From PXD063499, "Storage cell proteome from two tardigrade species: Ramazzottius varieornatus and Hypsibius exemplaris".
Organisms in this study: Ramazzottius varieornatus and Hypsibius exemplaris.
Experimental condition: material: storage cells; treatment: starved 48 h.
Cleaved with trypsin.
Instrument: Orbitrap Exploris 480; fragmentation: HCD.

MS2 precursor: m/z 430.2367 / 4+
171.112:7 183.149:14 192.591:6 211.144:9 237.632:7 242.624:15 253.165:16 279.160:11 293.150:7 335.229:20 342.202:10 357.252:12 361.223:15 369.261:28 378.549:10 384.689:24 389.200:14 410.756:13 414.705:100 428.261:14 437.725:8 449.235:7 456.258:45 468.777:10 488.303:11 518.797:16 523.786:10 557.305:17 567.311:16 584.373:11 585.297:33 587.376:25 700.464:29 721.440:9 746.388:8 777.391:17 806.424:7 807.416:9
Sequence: LRGEEPTDVHLNPIK, probability 99%
Modifications: none
Molecular formula: C75H124N22O24
Calculated mass: 1716.9159 Da
Precursor mass error: +1.1 ppm
Backbone bonds with an ion: 7 of 14
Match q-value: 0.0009
Source protein: 2-hydroxyacyl-CoA lyase 2 (BV898_00702, A0A1W0XE79)
Measured neutral mass: 1716.918 Da
Residues whose order the peaks leave open: L1-E4, T7-D8, L11-N12, P13-K15
Fragment assignments: {"y3": 357.252, "y5": 584.373, "y6": 721.440, "y6^2": 361.223, "y7^2": 410.756, "y9^2": 518.797, "y10^2": 567.311, "y10^3": 378.549, "b4": 456.258, "b5": 585.297, "b5^2": 293.150, "b2-17": 253.165, "a4": 428.261, "a5": 557.305}